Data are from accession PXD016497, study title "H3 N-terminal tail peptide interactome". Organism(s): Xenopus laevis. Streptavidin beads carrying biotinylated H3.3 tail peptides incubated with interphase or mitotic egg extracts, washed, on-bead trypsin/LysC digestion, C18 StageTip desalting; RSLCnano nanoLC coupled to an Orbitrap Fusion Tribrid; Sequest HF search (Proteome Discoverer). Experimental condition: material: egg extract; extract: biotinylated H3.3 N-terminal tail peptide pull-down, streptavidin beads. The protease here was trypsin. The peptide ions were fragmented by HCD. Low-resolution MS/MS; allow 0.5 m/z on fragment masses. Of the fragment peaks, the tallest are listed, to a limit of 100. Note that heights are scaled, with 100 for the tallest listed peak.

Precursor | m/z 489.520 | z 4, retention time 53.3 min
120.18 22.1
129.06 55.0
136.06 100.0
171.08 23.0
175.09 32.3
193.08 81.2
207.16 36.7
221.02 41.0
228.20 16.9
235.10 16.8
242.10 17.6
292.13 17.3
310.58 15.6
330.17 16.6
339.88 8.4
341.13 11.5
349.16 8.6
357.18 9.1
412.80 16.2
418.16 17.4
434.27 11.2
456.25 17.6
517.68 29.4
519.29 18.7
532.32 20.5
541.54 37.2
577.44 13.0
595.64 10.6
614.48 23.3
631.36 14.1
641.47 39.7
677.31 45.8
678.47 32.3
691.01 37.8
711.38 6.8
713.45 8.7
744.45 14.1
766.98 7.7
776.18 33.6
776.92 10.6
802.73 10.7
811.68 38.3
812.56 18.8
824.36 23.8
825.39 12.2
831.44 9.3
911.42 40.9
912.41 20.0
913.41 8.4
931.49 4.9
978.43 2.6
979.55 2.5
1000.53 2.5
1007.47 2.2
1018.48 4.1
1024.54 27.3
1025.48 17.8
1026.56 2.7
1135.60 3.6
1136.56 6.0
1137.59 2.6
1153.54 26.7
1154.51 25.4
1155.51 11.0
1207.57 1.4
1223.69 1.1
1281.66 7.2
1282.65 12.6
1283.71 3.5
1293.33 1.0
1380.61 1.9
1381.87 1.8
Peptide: LGYAGIVKEISFGTTKDR - 0.99
Mods: none
Theoretical neutral mass: 1954.0524 Da
Intensity explained: 56%
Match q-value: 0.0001
Fragment assignments:
| m/z | ion |
|---|---|
| 136.06 | Y immonium |
| 677.31 | y6 |
| 911.42 | y8 |
| 641.47 | y11++ |
| 811.68 | y15++ |
| 691.01 | y12++ |
| 541.54 | y15+++ |
| 776.18 | y14++ |
| 175.09 | y1 |
| 517.68 | y14+++ |
| 1024.54 | y9 |
| 1153.54 | y10 |
| 824.36 | y7 |
| 171.08 | b2 |
| 120.18 | F immonium |
| 912.41 | y8 M+1 |
| 519.29 | y4 |
| 1025.48 | y9 M+1 |
| 456.25 | y8++ |
| 418.16 | y3 |
| 412.80 | y7++ |
| 310.58 | y5++ |
| 577.44 | y10++ |
| 825.39 | y7 M+1 |
| 595.64 | y16+++ |
| 766.98 | y14-H2O++ |
| 1281.66 | y11 |
| 1136.56 | y10-NH3 |
| 931.49 | b9 |
| 1135.60 | y10-H2O |
| 1137.59 | y10-NH3 M+1 |
| 1007.47 | y9-NH3 |
| 1380.61 | y12 |